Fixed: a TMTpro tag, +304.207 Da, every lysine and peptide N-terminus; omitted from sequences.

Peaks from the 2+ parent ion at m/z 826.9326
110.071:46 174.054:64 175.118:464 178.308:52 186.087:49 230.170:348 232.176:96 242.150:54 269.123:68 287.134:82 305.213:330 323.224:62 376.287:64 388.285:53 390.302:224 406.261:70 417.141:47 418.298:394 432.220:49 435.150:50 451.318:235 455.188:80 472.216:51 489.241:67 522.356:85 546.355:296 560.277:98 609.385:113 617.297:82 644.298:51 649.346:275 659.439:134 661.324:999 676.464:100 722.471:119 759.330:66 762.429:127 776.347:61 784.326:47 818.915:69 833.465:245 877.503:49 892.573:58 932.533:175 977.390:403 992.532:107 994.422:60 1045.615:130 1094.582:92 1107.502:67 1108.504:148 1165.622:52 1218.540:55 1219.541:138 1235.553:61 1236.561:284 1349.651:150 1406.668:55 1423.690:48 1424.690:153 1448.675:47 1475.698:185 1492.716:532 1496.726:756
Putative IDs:
- LQIW(diox)DTAGQER [0.60]
- LQLW(diox)DTAGQER [0.25]
Leucine and isoleucine cannot be told apart here.
Ion assignments, assuming the first: y1 (175.118), y2-NH3 (287.134), cleaved tag (305.213), a1 (390.302), int W(diox)DT-H2O (417.141), b1 (418.298), y3 (432.220), int W(diox)DT (435.150), y4-NH3 (472.216), y4 (489.241), b2 (546.355), y5 (560.277), y6-NH3 (644.298), b3 (659.439), y6 (661.324), y7-NH3 (759.330), y7 (776.347), b4 (877.503), y8-NH3 (977.390), b5 (992.532), y8 (994.422), y9 (1107.502), y10-NH3 (1218.540), y10 (1235.553)

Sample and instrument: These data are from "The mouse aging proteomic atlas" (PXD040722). Sample origin: Mus musculus. Recorded for this sample: strain: C57BL/6J; genotype: wild type; mixed in run: ages 6, 15, 24 and 30 months. Cleaved with trypsin. Spectra from Orbitrap Fusion Lumos.